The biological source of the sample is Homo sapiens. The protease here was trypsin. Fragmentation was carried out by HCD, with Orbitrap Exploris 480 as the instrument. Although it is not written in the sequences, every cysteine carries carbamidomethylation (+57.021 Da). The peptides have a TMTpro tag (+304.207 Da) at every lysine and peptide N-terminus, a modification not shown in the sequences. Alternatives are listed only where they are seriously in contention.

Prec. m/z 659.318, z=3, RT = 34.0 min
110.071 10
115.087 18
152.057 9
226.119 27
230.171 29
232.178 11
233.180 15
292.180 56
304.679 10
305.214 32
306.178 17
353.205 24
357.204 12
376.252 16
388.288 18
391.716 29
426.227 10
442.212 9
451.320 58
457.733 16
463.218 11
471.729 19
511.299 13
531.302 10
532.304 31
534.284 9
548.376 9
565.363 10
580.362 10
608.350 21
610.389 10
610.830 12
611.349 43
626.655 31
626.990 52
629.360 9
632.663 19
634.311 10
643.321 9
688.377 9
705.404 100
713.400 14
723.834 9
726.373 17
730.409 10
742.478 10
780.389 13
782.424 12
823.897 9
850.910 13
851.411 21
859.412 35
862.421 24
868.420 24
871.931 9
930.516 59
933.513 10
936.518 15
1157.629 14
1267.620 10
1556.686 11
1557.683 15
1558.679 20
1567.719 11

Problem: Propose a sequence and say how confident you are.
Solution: HRDS[+79.9663]CPLDCK
Assignment confidence: 0.99

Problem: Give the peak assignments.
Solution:
ion	m/z
y1	451.320
y2	611.349
y2(2+)	306.178
y3	726.373
y5	936.518
b3	713.400
b3(2+)	357.204
b2-18	580.362
b4-98	782.424
b4-98(2+)	391.716
b5-98(2+)	471.729
b8-98	1267.620
b8-98(2+)	634.311
prec-98(3+)	626.655
H immonium	110.071
cleaved tag	305.214
prec-98(3+)+i	626.990